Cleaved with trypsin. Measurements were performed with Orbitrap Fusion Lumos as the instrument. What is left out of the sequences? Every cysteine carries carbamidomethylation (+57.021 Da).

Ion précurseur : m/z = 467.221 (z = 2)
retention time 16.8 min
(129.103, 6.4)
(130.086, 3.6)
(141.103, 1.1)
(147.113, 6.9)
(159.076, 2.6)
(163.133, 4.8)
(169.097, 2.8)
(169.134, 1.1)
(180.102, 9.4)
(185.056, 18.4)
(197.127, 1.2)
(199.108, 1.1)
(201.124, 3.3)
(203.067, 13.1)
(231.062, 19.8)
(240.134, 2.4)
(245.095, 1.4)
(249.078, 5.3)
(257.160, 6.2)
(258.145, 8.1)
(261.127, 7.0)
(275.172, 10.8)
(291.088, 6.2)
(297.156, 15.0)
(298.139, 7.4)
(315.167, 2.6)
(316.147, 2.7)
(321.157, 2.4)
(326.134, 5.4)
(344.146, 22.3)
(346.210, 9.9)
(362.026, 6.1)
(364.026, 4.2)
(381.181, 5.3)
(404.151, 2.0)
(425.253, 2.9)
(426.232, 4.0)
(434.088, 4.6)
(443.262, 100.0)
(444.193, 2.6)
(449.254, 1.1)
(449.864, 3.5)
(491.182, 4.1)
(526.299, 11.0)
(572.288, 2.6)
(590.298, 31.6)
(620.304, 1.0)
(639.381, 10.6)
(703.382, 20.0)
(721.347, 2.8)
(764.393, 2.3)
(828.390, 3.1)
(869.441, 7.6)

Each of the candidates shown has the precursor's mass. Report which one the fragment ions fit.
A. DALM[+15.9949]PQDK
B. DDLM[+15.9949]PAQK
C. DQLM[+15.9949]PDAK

B

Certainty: very strong, 99%
Identified fragments: 147.113 = y1; 275.172 = y2; 346.210 = y3; 443.262 = y4; 590.298 = y5; 703.382 = y6; 231.062 = b2; 344.146 = b3; 491.182 = b4; 129.103 = y1-H2O; 130.086 = y1-NH3; 257.160 = y2-H2O; 258.145 = y2-NH3; 425.253 = y4-H2O; 426.232 = y4-NH3; 526.299 = y5-CH4SO; 639.381 = y6-CH4SO; 326.134 = b3-H2O; 203.067 = a2; 316.147 = a3; 141.103 = internal-PA-CO; 169.097 = internal-PA; 245.095 = internal-M[+15.9949]P; 261.127 = internal-LM[+15.9949]; 297.156 = internal-PAQ; 444.193 = internal-M[+15.9949]PAQ